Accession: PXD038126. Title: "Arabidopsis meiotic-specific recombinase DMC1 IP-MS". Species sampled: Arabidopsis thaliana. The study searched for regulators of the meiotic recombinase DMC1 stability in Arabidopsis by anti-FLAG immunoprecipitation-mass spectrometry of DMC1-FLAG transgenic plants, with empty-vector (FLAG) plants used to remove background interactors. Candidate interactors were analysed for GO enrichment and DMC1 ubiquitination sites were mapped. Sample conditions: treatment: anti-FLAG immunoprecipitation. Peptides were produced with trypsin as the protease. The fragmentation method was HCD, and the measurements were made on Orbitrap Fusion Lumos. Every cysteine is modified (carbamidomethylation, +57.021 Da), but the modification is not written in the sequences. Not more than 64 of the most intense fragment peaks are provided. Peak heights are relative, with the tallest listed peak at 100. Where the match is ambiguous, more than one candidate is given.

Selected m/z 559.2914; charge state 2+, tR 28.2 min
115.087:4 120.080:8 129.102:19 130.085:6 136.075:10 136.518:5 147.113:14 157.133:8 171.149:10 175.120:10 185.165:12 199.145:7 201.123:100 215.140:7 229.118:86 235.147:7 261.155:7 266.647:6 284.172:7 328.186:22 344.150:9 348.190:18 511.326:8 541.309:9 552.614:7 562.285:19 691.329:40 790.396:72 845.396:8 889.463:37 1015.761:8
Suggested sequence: DLVVEDVSNK, probability 99%
PTMs: none
Molecular formula: C47H80N12O19
Calculated monoisotopic mass: 1116.5663 Da
Error: +1.8 ppm
Explained intensity: 78%
Backbone bonds with an ion: 7 of 9
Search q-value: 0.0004
Observed mass: 1116.568 Da
Order taken from the database: D1-L2, D6-V7
Peak assignments:
115.087 4 none
120.080 8 none
129.102 19 y1-H2O
130.085 6 y1-NH3
136.075 10 none
136.518 5 none
147.113 14 y1
157.133 8 none
171.149 10 internal VV-CO
175.120 10 none
185.165 12 none
199.145 7 internal VV
201.123 100 a2
215.140 7 none
229.118 86 b2
235.147 7 none
261.155 7 y2
266.647 6 none
284.172 7 none
328.186 22 b3
344.150 9 none
348.190 18 y3
511.326 8 none
541.309 9 none
552.614 7 none
562.285 19 y5
691.329 40 y6
790.396 72 y7
845.396 8 none
889.463 37 y8
1015.761 8 none